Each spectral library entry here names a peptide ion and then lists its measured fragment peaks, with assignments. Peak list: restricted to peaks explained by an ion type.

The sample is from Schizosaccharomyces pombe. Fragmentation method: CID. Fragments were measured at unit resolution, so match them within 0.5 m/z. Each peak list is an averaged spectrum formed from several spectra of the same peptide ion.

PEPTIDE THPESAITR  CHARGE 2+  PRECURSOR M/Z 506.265
175.3 2.7 y1
221.1 5.5 b2-H2O
239.2 28.4 b2
442.3 27.0 y4-H2O
497.0 37.6 prec-H2O^2
773.4 100.0 y7
774.5 23.0 y7 isotope
Probability: 98%

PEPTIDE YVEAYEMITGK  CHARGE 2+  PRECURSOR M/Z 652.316
235.2 24.5 a2
263.1 15.0 b2
305.1 10.5 y3
392.2 6.2 b3
418.3 7.6 y4
463.2 8.1 b4
464.4 2.0 b4 isotope
549.5 11.0 y5
550.4 2.2 y5 isotope
626.4 5.4 b5
660.4 2.3 y6-H2O
678.4 22.4 y6
679.3 4.9 y6 isotope
841.5 39.9 y7
842.4 15.2 y7 isotope
912.5 32.8 y8
913.6 15.3 y8 isotope
981.6 2.0 b8-H2O
999.4 10.3 b8
1023.6 5.1 y9-H2O
1041.5 100.0 y9
1042.5 41.1 y9 isotope
1100.4 4.6 b9
1101.3 3.6 b9 isotope
Probability: 99%

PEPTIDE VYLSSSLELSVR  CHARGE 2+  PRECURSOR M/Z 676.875
235.1 16.7 a2
263.2 22.5 b2
274.3 18.2 y2
361.3 49.9 y3
376.3 15.8 b3
474.3 41.1 y4
532.3 9.5 b5-H2O
545.8 19.8 y10^2
603.4 61.3 y5
619.3 14.9 b6-H2O
637.2 13.0 b6
668.0 69.4 prec-H2O^2
716.4 34.0 y6
750.4 15.0 b7
803.5 44.8 y7
879.4 20.1 b8
890.6 46.3 y8
974.5 24.5 b9-H2O
977.4 100.0 y9
992.5 38.2 b9
1079.6 15.0 b10
1090.6 99.3 y10
1091.5 12.0 y10 isotope
Probability: 99%

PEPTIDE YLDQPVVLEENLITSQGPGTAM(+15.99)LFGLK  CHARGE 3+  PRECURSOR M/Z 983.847
520.3 21.3 b4
525.8 21.7 y10^2
554.5 44.5 y11^2
712.5 23.5 y14^2
724.3 15.8 y6
795.5 32.3 y7
814.5 21.3 b14^2
815.2 50.3 b7
816.6 14.3 y16-H2O^2
882.9 15.0 y17^2
928.5 22.0 b8
950.8 100.0 b17^2
1011.7 19.6 y19^2
1050.6 74.4 y10
1051.7 25.2 y10 isotope
1057.5 29.2 b9
1059.1 18.5 y20-H2O^2
1068.3 60.8 y20^2
1107.5 89.0 y11
1108.3 55.4 y11 isotope
1169.6 19.1 b10-NH3
1216.0 41.9 y23^2
1317.6 61.1 b24^2
1322.7 16.9 y13
1402.2 48.9 b26^2
1413.5 22.9 b12
1423.8 25.2 y14
1526.8 47.0 b13
1527.7 18.7 b13 isotope
1627.7 14.0 b14
1900.0 17.0 b17
1901.0 15.7 b17 isotope
Probability: 99%